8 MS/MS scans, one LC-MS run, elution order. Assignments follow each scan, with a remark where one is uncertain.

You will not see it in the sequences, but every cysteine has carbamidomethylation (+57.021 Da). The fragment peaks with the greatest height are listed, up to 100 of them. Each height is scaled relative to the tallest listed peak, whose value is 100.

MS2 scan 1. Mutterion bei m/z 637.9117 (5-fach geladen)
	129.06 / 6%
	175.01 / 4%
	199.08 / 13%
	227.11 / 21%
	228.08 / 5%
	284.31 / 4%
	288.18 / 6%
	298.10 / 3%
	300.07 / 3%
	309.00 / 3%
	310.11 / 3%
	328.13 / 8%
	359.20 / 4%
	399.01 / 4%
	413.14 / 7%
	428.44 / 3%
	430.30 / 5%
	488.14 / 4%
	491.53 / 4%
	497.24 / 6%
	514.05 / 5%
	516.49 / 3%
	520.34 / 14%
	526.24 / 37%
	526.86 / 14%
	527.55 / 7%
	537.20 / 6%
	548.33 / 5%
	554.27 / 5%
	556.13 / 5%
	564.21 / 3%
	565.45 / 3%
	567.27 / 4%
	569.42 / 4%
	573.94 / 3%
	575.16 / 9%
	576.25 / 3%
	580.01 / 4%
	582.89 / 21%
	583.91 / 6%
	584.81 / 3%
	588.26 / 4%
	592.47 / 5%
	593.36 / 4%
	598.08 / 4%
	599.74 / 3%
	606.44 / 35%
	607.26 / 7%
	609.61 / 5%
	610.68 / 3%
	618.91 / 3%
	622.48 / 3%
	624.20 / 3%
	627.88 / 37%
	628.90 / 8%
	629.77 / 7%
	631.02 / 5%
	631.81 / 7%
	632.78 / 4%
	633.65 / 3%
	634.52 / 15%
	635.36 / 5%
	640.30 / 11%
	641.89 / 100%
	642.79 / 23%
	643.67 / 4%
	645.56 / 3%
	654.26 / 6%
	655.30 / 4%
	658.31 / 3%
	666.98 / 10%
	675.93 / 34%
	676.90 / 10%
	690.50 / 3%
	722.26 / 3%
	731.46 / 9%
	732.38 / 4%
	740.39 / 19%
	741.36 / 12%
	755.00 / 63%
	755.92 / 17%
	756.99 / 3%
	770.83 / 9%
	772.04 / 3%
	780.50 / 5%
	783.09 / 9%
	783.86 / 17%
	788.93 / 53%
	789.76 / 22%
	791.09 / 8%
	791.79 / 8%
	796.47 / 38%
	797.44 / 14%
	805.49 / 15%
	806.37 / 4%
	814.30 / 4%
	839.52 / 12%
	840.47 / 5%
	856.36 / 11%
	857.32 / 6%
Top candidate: unknown

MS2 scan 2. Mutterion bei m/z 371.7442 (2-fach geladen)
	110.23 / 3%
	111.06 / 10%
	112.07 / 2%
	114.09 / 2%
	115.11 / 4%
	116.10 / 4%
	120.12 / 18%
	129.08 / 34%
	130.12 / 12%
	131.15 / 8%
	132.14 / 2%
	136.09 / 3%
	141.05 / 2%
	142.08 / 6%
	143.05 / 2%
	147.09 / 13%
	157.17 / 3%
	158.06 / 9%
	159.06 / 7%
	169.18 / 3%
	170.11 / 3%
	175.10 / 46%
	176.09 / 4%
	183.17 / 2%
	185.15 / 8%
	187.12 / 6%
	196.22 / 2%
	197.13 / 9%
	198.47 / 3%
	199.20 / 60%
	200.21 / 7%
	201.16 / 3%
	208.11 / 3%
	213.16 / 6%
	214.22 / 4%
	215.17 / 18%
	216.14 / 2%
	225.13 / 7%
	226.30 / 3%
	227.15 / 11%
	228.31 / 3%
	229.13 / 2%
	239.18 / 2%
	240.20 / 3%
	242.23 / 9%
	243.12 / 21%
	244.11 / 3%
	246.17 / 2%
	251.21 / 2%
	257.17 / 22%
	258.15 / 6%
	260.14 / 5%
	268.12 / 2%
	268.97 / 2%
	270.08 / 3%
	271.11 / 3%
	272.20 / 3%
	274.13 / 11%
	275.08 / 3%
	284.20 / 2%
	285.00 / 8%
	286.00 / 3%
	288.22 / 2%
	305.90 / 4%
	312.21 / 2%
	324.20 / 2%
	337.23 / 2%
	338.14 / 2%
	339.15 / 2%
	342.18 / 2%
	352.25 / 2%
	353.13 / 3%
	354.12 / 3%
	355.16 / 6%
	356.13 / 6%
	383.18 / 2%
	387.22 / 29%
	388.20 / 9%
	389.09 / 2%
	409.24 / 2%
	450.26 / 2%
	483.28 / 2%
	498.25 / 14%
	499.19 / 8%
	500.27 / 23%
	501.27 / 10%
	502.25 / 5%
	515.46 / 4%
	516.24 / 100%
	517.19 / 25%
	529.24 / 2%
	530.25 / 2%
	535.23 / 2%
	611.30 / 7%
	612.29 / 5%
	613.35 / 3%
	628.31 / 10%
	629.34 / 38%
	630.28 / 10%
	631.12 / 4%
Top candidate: unidentified

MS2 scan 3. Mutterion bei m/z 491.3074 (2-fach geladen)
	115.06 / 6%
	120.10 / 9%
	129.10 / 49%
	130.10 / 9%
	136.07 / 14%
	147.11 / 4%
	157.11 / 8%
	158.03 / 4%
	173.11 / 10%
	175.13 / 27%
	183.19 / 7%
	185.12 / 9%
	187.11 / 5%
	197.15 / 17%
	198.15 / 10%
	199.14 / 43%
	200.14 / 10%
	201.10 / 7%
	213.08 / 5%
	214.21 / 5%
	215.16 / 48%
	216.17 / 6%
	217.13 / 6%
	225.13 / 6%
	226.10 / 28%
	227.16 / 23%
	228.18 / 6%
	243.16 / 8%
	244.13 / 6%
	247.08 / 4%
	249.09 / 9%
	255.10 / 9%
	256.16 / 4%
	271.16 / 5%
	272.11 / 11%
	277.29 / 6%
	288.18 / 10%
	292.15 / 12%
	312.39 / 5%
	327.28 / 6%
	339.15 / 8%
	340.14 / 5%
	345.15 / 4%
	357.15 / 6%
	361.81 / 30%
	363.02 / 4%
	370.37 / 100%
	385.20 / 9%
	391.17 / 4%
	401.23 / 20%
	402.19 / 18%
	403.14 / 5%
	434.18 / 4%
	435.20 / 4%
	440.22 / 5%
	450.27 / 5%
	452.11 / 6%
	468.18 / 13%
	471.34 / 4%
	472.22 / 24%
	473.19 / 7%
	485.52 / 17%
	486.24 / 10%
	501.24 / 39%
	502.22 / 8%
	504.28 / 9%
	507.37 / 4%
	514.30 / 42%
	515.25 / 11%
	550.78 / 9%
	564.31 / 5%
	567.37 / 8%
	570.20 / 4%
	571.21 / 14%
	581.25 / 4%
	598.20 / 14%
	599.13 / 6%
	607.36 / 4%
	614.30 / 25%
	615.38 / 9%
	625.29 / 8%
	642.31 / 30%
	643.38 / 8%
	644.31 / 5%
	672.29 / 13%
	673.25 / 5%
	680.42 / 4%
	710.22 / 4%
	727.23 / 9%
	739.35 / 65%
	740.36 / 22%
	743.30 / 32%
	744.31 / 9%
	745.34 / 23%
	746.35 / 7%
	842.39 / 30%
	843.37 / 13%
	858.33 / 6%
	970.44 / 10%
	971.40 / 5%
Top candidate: ELPQILIR
Reliability: probable, 95%
Monoisotopic mass: 980.6019 Da | Bonds covered: 6 of 7
Ion assignments: 175.13 [y1]; 288.18 [y2]; 401.23 [y3]; 514.30 [y4]; 642.31 [y5]; 739.35 [y6]; 370.37 [y6^2]; 243.16 [b2]; 468.18 [b4]; 581.25 [b5]; 157.11 [y1-H2O]; 271.16 [y2-NH3]; 625.29 [y5-NH3]; 225.13 [b2-H2O]; 450.27 [b4-H2O]; 564.31 [b5-NH3]; 215.16 [a2]; 515.25 [y4+i]; 643.38 [y5+i]; 740.36 [y6+i]

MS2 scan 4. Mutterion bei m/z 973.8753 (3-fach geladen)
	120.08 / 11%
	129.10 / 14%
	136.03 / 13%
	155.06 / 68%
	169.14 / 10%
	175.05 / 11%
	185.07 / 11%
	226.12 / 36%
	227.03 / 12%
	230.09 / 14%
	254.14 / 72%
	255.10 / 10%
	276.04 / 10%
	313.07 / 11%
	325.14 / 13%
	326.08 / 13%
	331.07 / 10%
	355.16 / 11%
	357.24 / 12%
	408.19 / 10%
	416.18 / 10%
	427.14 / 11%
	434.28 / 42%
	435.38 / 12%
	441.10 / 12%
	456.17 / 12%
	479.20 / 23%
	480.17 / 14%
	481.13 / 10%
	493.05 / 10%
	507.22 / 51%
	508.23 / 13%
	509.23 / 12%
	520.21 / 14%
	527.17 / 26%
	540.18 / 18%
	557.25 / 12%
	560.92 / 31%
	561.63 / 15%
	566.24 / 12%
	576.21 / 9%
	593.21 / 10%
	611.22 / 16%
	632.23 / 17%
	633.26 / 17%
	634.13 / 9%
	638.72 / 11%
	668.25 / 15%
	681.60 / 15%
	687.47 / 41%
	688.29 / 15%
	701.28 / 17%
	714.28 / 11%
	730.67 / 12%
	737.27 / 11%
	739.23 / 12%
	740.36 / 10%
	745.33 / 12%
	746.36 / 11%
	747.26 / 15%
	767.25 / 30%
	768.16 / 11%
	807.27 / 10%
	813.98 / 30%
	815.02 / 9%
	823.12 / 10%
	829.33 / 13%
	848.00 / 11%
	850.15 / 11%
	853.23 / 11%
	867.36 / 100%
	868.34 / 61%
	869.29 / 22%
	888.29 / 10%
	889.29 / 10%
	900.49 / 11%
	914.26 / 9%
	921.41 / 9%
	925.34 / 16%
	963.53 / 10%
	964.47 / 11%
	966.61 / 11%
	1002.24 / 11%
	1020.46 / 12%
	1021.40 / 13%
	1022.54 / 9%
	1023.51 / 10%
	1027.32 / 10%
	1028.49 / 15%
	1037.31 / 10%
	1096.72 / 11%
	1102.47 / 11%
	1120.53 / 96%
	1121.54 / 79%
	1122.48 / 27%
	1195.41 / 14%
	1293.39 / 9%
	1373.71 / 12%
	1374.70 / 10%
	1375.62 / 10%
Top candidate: not identified

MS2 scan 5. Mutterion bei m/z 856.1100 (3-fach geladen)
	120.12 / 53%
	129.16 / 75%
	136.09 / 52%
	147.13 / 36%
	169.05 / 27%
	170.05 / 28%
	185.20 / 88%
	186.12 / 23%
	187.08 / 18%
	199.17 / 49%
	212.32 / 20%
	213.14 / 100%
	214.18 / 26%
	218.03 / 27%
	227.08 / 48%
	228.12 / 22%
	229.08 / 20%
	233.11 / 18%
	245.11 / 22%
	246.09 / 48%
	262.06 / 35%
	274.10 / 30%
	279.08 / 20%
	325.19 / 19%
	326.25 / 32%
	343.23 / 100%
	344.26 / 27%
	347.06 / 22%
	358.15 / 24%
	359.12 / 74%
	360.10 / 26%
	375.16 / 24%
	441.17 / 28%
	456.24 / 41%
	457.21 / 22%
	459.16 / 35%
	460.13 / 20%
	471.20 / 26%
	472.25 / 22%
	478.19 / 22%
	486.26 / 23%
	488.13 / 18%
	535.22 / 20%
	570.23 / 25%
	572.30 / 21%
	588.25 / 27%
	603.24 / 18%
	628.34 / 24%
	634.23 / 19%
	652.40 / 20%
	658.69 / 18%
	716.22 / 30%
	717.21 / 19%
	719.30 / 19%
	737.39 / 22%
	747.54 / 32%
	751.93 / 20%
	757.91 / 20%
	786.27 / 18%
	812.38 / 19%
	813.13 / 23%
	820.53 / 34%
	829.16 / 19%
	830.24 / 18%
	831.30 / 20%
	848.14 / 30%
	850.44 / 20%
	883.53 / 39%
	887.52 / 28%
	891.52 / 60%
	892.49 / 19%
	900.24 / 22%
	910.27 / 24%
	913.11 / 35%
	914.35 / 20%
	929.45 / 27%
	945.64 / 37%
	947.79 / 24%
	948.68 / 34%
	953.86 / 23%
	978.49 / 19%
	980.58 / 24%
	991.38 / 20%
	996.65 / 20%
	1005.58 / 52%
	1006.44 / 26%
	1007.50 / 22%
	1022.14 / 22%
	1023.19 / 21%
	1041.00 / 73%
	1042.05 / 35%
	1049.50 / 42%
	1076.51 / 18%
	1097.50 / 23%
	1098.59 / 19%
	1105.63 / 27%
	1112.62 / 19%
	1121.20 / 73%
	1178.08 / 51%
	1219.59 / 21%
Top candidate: IVLCADLASCMIGIAFDKEQALK
Reliability: secure, 99%
Monoisotopic mass: 2565.3005 Da | Bonds covered: 14 of 22
Ion assignments: 147.13 [y1]; 459.16 [y4]; 588.25 [y5]; 716.22 [y6]; 831.30 [y7]; 978.49 [y8]; 1049.50 [y9]; 1219.59 [y11]; 812.38 [y14^2]; 891.52 [y16^2]; 1005.58 [y18^2]; 1041.00 [y19^2]; 1121.20 [y20^2]; 1178.08 [y21^2]; 213.14 [b2]; 326.25 [b3]; 486.26 [b4]; 129.16 [y1-H2O]; 185.20 [a2]; 120.12 [Imm-F]

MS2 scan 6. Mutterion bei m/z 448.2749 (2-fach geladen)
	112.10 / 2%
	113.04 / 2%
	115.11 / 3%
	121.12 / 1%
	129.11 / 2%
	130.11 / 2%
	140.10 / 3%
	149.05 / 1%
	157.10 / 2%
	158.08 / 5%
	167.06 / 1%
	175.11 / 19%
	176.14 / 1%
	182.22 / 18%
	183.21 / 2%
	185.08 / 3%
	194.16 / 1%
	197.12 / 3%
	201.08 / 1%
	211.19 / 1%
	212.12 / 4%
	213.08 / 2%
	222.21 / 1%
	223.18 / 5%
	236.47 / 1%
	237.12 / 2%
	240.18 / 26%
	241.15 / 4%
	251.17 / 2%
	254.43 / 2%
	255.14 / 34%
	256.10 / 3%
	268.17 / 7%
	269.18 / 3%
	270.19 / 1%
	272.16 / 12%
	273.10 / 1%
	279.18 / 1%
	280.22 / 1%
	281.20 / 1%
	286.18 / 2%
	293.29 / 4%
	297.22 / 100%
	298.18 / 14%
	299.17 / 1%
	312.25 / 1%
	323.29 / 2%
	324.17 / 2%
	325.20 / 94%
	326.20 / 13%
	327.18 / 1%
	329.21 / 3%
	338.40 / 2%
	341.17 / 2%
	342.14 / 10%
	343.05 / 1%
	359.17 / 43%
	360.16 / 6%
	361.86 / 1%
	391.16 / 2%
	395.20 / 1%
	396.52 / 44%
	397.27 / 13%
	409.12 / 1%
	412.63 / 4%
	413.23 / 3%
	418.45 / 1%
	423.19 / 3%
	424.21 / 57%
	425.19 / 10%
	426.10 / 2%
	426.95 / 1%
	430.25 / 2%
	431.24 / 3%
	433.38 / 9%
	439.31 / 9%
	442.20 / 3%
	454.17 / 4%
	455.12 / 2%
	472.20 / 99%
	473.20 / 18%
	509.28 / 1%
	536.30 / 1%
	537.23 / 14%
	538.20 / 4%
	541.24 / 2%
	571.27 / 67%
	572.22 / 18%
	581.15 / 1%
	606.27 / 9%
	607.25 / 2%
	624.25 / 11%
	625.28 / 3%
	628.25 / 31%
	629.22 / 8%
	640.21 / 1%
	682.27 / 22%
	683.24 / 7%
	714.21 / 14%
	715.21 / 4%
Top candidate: no confident match

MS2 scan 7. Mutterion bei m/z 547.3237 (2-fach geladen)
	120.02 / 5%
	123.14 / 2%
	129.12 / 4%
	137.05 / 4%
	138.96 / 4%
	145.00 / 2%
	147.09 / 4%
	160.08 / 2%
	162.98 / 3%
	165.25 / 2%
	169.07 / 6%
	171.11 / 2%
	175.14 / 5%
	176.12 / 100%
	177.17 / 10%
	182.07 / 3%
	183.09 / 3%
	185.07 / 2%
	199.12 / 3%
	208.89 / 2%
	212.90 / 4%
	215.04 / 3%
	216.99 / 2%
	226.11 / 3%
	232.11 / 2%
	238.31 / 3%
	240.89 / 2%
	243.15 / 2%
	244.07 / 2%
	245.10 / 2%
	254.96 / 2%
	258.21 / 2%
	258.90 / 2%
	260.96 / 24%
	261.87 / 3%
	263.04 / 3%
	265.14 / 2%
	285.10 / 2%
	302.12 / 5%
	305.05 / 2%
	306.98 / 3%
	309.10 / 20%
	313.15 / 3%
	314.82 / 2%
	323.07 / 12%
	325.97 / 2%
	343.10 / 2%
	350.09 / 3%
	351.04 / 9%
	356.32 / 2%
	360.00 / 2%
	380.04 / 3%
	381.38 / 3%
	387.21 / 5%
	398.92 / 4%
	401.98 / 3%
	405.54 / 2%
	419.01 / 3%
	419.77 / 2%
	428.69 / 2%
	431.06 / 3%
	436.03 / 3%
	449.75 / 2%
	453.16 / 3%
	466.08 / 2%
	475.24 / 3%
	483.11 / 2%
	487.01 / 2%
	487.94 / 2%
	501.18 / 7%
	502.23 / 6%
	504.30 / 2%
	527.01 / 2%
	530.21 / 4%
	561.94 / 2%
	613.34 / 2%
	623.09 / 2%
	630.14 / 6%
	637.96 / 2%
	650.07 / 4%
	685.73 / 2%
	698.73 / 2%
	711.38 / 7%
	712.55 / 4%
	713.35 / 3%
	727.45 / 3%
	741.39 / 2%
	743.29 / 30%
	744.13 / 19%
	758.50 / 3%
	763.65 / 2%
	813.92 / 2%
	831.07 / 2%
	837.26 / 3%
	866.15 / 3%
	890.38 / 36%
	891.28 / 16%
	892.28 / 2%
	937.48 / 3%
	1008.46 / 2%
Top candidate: unknown

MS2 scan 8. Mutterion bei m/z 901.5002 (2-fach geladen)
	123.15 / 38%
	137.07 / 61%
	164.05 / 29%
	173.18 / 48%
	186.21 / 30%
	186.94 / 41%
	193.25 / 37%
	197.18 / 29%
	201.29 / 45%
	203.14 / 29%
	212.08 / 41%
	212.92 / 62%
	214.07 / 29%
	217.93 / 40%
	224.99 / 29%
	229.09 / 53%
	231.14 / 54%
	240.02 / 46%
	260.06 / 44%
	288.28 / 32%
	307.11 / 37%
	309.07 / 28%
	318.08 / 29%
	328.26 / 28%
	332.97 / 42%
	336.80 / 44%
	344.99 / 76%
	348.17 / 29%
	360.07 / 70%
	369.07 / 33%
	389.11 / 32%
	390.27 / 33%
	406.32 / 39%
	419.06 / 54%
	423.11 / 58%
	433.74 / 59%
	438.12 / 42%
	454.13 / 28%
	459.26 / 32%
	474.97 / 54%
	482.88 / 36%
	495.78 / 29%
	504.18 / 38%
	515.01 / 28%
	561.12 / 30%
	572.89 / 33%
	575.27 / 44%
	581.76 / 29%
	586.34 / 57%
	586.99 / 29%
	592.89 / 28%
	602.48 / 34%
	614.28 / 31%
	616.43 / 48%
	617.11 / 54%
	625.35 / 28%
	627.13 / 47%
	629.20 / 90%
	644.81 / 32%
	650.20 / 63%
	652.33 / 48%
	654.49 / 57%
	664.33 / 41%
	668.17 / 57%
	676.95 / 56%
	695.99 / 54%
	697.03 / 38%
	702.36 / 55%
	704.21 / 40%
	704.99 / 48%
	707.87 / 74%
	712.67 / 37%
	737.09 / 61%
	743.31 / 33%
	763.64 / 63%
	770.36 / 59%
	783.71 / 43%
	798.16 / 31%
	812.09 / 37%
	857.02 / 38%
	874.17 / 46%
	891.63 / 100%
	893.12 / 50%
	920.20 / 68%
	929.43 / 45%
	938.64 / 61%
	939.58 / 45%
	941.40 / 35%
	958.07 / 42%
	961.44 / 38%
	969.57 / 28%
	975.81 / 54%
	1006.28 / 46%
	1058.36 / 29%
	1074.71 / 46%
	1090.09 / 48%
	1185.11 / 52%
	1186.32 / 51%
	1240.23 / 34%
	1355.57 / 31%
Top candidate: no confident match

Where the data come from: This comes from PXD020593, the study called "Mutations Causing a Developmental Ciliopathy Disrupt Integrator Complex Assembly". The study's record names Drosophila melanogaster and Homo sapiens. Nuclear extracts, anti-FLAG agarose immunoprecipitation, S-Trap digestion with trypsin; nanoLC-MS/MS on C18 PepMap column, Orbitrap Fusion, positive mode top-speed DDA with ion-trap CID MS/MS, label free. Experimental condition: strain: S2. Proteins were digested with trypsin. Which instrument? Orbitrap Fusion. Fragment masses are of low resolution, good to about 0.5 m/z.